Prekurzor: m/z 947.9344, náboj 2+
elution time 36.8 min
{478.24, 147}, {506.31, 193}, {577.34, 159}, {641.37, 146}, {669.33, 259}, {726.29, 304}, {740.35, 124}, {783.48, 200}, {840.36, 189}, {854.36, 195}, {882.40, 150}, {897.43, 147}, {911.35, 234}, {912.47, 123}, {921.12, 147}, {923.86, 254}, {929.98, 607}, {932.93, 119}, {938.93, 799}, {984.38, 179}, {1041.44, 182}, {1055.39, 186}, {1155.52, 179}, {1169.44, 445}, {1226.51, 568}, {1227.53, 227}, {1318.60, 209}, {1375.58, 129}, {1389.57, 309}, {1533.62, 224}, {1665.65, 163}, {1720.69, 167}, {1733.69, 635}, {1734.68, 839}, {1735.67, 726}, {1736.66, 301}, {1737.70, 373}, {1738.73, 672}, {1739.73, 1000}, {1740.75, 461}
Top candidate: [TMTpro]-GGSYGGGGSGGGYGGGSGSR
Probability correct: 0.99
PTMs: a TMTpro tag on the N-terminus; Molecular formula: C70[13C]7H116N24[15N]2O30; Precursor error: +0.9 ppm; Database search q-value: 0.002; From protein: Keratin, type I cytoskeletal 9 (KRT9, P35527); Location: 494-513; Organism: Homo sapiens; Measured neutral mass: 1893.854 Da; Peptide ends: one end was not made by the enzyme; Residues whose order the peaks leave open: G2-S3, G15-S19
Assignments: 478.24 is a3, 506.31 is b3, 577.34 is y7, 641.37 is a4, 669.33 is b4, 726.29 is b5, 740.35 is y8, 783.48 is b6, 840.36 is b7, 854.36 is y10, 897.43 is b8, 911.35 is y11, 912.47 is y11 iso1, 938.93 is prec-H2O++, 984.38 is b9, 1041.44 is b10, 1055.39 is y13, 1155.52 is b12, 1169.44 is y15, 1226.51 is y16, 1227.53 is y16 iso1, 1318.60 is b13, 1375.58 is b14, 1389.57 is y17, 1533.62 is y19, 1720.69 is b19

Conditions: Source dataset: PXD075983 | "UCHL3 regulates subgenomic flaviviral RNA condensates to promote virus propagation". This sample is of Homo sapiens origin. Experimental condition: strain: HEK293; material: streptavidin pulldown of cell lysate; extract: biotinylated proteins (BASU proximity labelling, streptavidin enrichment); mixed conditions: ZIKV sfRNA-BoxB or control RNA motif, Zika virus or mock infection. The protein sample was treated with trypsin for digestion. Measured on Q Exactive HF (CID). Fragment m/z values are accurate only to about 0.5.